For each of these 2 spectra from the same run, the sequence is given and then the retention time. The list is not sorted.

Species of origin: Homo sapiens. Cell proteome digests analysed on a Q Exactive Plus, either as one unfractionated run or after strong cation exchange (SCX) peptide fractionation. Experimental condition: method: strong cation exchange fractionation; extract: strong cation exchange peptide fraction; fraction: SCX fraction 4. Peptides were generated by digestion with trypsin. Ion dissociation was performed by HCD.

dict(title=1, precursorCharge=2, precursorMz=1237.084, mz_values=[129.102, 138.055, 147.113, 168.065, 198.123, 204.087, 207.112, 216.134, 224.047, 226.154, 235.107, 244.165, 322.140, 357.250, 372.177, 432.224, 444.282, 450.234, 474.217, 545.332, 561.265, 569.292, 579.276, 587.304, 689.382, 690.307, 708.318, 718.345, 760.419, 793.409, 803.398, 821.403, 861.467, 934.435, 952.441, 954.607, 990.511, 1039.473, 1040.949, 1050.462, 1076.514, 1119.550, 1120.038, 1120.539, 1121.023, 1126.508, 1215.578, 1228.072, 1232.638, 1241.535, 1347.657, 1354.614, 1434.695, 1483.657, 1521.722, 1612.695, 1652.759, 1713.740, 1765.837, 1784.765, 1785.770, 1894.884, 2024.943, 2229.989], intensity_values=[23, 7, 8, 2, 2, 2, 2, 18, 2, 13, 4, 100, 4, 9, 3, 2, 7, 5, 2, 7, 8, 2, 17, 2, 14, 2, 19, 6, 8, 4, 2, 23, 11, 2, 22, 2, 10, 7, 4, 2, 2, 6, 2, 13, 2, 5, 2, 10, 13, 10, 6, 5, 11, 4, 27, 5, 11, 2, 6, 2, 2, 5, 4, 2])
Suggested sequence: SFSKEELMSSDLEETAGSTSIPK 99%
Identified fragments: y1-H2O at 129.102, y1 at 147.113, int. SK-H2O at 198.123, a2 at 207.112, int. SK at 216.134, y2-H2O at 226.154, b2 at 235.107, y2 at 244.165, b3 at 322.140, y3 at 357.250, int. EEL at 372.177, b4-H2O at 432.224, y4 at 444.282, b4 at 450.234, int. SKEE at 474.217, y5 at 545.332, b5-H2O at 561.265, b5 at 579.276, y7 at 689.382, b6-H2O at 690.307, b6 at 708.318, y8 at 760.419, a7 at 793.409, b7-H2O at 803.398, b7 at 821.403, y9 at 861.467, b8-H2O at 934.435, b8 at 952.441, y10 at 990.511, b9 at 1039.473, b20-NH3++ at 1050.462, y20++ at 1076.514, y11 at 1119.550, y21++ at 1120.038, b10 at 1126.508, p-H2O++ at 1228.072, y12 at 1232.638, b11 at 1241.535, y13 at 1347.657, b12 at 1354.614, y14 at 1434.695, b13 at 1483.657, y15 at 1521.722, b14 at 1612.695, y16 at 1652.759, b15 at 1713.740, y17 at 1765.837, b16 at 1784.765, b16 iso1 at 1785.770, y18 at 1894.884, b21 at 2229.989
RT: 89.5 min

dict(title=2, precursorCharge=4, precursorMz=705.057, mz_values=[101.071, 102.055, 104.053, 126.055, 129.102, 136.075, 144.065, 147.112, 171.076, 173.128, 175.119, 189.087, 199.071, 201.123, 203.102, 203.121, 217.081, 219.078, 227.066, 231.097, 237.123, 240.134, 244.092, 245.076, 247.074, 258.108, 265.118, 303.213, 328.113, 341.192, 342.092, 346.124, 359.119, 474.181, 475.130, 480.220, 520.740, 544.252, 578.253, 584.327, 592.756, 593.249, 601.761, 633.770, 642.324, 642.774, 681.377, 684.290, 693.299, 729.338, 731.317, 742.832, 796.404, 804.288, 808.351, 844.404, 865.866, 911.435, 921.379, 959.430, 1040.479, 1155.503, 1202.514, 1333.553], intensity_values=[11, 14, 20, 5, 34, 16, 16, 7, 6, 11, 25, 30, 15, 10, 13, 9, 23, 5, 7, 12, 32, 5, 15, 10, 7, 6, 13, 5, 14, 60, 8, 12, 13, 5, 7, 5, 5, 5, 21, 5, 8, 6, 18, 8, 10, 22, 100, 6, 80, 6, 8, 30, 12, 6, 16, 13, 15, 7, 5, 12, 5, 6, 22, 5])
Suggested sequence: DTEQKELDQDMVTEDEDDPGSHKR 99%
Identified fragments: imm Q at 101.071, imm E at 102.055, imm M at 104.053, int. VT-CO at 173.128, y1 at 175.119, a2 at 189.087, b2-H2O at 199.071, int. VT at 201.123, int. TE-CO at 203.102, b2 at 217.081, int. DM-CO at 219.078, int. ED-H2O at 227.066, int. TE at 231.097, int. DQ at 244.092, int. ED at 245.076, int. DM at 247.074, int. EQ at 258.108, y2 at 303.213, b3-H2O at 328.113, y6++ at 341.192, b3 at 346.124, int. DQD at 359.119, b4 at 474.181, int. DEDD at 475.130, b8++ at 480.220, y9++ at 520.740, b9++ at 544.252, y10++ at 578.253, y5 at 584.327, b10-H2O++ at 592.756, b10-NH3++ at 593.249, b10++ at 601.761, y11-H2O++ at 633.770, y11++ at 642.774, y6 at 681.377, y12-H2O++ at 684.290, y12++ at 693.299, b6 at 731.317, y13++ at 742.832, y7 at 796.404, y14++ at 808.351, b7 at 844.404, y15++ at 865.866, y8 at 911.435, y16-NH3++ at 921.379, b8 at 959.430, y9 at 1040.479, y10 at 1155.503, b10 at 1202.514, b11 at 1333.553
RT: 33.3 min